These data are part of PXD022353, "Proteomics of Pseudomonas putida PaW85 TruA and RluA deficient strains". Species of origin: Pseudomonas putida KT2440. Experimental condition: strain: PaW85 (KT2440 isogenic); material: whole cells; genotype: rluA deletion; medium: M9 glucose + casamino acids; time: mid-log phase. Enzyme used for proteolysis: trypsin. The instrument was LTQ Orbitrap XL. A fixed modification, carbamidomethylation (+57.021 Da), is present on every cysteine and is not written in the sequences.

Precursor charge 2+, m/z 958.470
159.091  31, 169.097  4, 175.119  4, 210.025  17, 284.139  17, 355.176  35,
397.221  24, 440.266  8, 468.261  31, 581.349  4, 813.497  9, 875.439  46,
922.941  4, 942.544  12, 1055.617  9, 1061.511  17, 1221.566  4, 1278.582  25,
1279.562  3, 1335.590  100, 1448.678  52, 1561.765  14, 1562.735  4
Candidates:
- APWLLGGCWPQTAATMR, secure, 99%
Modifications: only the fixed ones | Chemical formula: C86H130N24O22S2 | Calculated monoisotopic mass: 1914.9233 Da | Backbone bonds with an ion: 10 of 16 | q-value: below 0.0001 | Protein match: Restriction endonuclease type IV Mrr domain-containing protein (PP_1921, Q88LL0) | Order taken from the database: P10-M16
Peak annotations: 1335.590 y12 | 1448.678 y13 | 875.439 y8 | 355.176 b3 | 468.261 b4 | 159.091 imm(W) | 1278.582 y11 | 397.221 internal-PWL | 284.139 internal-PW | 1061.511 y9 | 1561.765 y14 | 440.266 a4 | 175.119 y1 | 922.941 y16++ | 1221.566 y10 | 581.349 b5 | 169.097 b2